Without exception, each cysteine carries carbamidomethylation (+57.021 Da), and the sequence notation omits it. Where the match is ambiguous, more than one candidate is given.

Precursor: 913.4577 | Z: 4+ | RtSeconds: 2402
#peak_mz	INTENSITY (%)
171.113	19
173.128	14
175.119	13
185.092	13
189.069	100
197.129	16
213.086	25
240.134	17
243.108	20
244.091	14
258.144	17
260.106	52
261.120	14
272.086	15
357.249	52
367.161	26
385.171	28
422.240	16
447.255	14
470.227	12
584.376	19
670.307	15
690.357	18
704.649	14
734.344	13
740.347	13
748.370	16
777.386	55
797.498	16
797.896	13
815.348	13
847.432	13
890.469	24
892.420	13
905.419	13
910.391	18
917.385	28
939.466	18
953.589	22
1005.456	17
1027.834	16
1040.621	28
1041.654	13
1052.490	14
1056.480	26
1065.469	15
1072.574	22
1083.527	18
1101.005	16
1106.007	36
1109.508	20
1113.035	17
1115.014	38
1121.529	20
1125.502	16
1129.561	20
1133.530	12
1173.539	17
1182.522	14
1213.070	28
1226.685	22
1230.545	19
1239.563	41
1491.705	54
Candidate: LGIHAESCHGWVLGEHGDSSVPVWSGVNVAGVPLK [0.90]
Mods: only the fixed ones | Calculated mass: 3649.8100 Da | Precursor error: -2.3 ppm | Backbone bonds with an ion: 11 of 34 | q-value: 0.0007 | Protein match: L-lactate dehydrogenase (LOC101686916, A0A8U0NHL0)
Matched peaks: y3 = 357.249, b21++ = 1115.014, b21-H2O++ = 1106.007, b23++ = 1213.070, y11 = 1040.621, b20-H2O++ = 1056.480, y12 = 1226.685, y10 = 953.589, b11-H2O = 1230.545, y6 = 584.376, b2 = 171.113, b7-H2O = 690.357, b9 = 1005.456, y8 = 797.498, b20++ = 1065.469, b16++ = 892.420

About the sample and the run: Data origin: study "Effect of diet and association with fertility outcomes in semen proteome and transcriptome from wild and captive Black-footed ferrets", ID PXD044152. Taxon: Mustela nigripes. Proteins were digested with trypsin.